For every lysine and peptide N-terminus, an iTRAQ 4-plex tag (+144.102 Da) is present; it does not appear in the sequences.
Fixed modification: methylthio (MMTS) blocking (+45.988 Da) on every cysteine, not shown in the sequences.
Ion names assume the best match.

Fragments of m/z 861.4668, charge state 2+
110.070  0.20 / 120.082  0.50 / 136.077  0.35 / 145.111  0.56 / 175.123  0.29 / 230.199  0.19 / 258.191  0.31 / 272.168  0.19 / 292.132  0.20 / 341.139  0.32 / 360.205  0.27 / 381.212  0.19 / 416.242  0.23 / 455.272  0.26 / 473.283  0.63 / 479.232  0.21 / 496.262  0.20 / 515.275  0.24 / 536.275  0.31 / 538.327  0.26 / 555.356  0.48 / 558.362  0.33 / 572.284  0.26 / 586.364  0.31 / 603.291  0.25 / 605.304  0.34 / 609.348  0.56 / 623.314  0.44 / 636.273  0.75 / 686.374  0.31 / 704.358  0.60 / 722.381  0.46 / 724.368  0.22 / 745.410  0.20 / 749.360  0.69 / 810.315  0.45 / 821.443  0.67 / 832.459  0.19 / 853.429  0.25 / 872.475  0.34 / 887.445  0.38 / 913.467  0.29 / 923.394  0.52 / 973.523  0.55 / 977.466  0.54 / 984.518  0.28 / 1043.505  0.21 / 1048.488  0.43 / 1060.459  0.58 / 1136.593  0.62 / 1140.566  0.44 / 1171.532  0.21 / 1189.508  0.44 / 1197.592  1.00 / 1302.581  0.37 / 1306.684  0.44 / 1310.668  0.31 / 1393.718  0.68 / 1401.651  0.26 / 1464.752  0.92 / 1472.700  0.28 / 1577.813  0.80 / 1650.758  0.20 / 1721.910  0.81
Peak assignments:
  555.356 y5
  872.475 y7
  973.523 y8
  1136.593 y9
  1306.684 y11
  1393.718 y12
  1464.752 y13
  258.191 b1
  473.283 b4
  586.364 b5
  538.327 y5-NH3
  724.368 y13-NH3++
  455.272 b4-H2O
  832.459 b7-H2O
  230.199 a1
  136.077 immonium Y
Best hit: LASGLYTWMPLGLR
Assignment confidence: high
Next best: -
Modifications: only the fixed ones
Chemical formula: C78[13C]3H128N19[15N]O19S
Calculated monoisotopic mass: 1720.9456 Da
Matched intensity: 26%
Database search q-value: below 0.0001
Protein match: Proline--tRNA ligase (proS, B5EKH7)
Taxon: Acidithiobacillus ferrooxidans
Measured neutral mass: 1720.919 Da
Residues whose order the peaks leave open: W8-M9, P10-R14

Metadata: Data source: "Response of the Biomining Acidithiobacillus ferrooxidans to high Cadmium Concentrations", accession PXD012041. Organism of origin: Acidithiobacillus ferrooxidans ATCC 53993. Conditions of this sample: strain: ATCC 53993; material: cells; itraq mix: control (114), adapted to 100 mM CdSO4 (115), 60 min shock in 75 mM CdSO4 (116). Enzyme: trypsin. Instrument of acquisition: TripleTOF 5600.